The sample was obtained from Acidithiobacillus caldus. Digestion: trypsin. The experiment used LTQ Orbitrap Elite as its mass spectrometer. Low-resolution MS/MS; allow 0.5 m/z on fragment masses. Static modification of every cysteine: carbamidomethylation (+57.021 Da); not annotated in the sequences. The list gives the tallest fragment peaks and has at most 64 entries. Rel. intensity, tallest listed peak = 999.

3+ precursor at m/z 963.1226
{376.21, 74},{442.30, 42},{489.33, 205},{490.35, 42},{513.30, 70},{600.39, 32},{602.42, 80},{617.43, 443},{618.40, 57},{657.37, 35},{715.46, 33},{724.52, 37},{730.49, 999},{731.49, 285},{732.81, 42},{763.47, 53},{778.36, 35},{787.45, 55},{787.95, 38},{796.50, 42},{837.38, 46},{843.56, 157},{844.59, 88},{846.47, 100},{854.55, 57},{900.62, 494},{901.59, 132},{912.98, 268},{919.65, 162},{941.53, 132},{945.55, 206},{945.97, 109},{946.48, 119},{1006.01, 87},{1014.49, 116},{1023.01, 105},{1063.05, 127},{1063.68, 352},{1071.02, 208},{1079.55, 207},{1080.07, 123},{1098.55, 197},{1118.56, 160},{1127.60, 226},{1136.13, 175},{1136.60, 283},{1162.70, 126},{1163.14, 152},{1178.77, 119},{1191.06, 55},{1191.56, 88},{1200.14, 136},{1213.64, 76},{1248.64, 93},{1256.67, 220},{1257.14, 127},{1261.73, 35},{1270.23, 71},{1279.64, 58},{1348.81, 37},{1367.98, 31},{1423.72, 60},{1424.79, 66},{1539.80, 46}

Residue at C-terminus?
Arginine, R.

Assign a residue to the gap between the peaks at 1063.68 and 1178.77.
gap=115.09; residue=aspartate (D); residue mass=115.03

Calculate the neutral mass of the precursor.
2886.346 Da, obtained as 3 × (m/z − 1.00728).

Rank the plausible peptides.
* SNFNTQATNRNTDGSTDYGILQINSR (prob. 0.99)

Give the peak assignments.
376.21 → y_3
489.33 → y_4
490.35 → y_4 iso1
600.39 → y_5-NH3
617.43 → y_5
618.40 → y_5 iso1
730.49 → y_6
731.49 → y_6 iso1
763.47 → b_7
843.56 → y_7
844.59 → y_7 iso1
846.47 → b_8-H2O or b_16-H2O 2+
900.62 → y_8
901.59 → y_8 iso1
912.98 → b_17 2+
1023.01 → b_19 2+
1063.05 → y_19 2+
1063.68 → y_9
1079.55 → b_20 2+
1098.55 → y_20 2+
1136.13 → b_21 2+
1162.70 → y_21 2+
1178.77 → y_10
1200.14 → b_22 2+
1248.64 → b_11
1256.67 → b_23 2+
1270.23 → y_23 2+
1279.64 → y_11
1423.72 → y_13
1424.79 → y_13 iso1

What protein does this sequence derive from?
Lysozyme C (LYZ, P00698, Gallus gallus), residues 54 to 79.

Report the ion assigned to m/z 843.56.
The signal at m/z 843.56 corresponds to y_7, namely the last 7 residues (ILQINSR), charge 1+.